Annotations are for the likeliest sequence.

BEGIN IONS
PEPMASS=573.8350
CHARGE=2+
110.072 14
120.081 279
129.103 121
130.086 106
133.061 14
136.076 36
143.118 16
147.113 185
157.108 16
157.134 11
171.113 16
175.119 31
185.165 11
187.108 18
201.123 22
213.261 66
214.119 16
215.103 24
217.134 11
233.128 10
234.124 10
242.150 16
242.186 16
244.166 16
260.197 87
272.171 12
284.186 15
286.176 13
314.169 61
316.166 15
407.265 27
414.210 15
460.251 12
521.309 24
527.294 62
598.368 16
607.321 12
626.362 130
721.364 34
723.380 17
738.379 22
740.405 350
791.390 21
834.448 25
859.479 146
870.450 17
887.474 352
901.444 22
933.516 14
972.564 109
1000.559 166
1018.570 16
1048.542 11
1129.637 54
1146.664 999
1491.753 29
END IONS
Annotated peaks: 147.113 -> y1, 260.197 -> y2, 407.265 -> y3, 521.309 -> y4, 414.210 -> b3, 527.294 -> b4, 626.362 -> b5, 740.405 -> b6, 887.474 -> b7, 1000.559 -> b8, 129.103 -> y1-H2O, 130.086 -> y1-NH3, 242.186 -> y2-H2O, 723.380 -> b6-NH3, 870.450 -> b7-NH3, 598.368 -> a5, 859.479 -> a7, 972.564 -> a8, 1146.664 -> precursor, 214.119 -> int VN, 120.081 -> imm(F)
Match: RQELVNFLK - almost certain, 99%
Modified residues: none
Monoisotopic mass: 1145.6557 Da
Cleavages seen: 6 of 8
Source protein: Serine/threonine-protein phosphatase 4 regulatory subunit 3A (PPP4R3A, Q6IN85)
Location: 328-336
Species: Homo sapiens
Neutral mass: 1145.655 Da
Order not shown by the fragments: R1-E3

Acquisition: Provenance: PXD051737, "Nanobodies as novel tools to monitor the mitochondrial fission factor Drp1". Derived from Homo sapiens. The sample: strain: HEK293; material: cell lysate pull-down (bound fraction); extract: nanotrap immunoprecipitation. The protein sample was treated with trypsin for digestion. Measured on Q Exactive HF. Charge deconvolution was applied to those fragments whose charge was readable.